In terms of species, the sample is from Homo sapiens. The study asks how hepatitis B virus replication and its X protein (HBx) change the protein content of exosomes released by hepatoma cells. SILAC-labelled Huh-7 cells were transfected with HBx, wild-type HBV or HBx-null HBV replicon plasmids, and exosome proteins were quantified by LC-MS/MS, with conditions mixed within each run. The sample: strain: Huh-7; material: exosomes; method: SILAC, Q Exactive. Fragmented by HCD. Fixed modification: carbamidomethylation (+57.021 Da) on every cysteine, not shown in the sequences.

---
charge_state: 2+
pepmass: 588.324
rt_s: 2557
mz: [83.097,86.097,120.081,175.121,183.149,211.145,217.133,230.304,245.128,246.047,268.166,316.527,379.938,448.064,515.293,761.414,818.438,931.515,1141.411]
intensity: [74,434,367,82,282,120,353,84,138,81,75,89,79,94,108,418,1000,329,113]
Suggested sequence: LMIGN[Deamidated]MRIAR 45% or LMIGNMR[Deamidated]IAR 40%
The peaks do not settle the modification site.
Precursor neutral mass: 1174.633 Da
Fragment assignments, taking the likeliest candidate: 818.438 -> y7 | 86.097 -> imm L/I | 761.414 -> y6 | 931.515 -> y8 | 175.121 -> y1